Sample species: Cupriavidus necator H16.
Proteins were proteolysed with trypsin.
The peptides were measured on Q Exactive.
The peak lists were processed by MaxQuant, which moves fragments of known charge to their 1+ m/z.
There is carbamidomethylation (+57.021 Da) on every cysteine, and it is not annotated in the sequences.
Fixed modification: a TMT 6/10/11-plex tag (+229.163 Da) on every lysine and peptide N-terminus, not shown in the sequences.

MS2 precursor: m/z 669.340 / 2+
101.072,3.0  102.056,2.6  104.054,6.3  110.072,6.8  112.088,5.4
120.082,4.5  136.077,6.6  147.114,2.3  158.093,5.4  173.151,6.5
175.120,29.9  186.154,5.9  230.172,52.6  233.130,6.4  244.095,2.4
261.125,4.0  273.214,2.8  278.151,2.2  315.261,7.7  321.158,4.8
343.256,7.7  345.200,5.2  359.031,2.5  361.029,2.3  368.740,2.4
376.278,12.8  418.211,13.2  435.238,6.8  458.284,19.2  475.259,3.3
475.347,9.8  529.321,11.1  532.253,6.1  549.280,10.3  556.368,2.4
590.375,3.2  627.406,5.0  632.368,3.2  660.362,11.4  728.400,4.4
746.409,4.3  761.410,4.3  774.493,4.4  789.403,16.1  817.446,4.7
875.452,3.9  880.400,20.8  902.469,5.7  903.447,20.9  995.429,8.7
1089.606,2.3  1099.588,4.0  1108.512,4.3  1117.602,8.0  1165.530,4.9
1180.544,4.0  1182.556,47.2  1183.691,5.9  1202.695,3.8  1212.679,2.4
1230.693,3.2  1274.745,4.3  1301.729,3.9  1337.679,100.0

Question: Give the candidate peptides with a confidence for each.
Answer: LDAMENPYR (99%)

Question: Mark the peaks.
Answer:
175.120,y1
435.238,y3
549.280,y4
880.400,y7
995.429,y8
343.256,b1
458.284,b2
529.321,b3
660.362,b4
789.403,b5
903.447,b6
158.093,y1-17
321.158,y2-17
418.211,y3-17
532.253,y4-17
315.261,a1
632.368,a4
761.410,a5
875.452,a6
1337.679,parent
102.056,Imm-E
104.054,Imm-M
112.088,Imm-R-17
136.077,Imm-Y
230.172,tag ion

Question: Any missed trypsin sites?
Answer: No missed sites.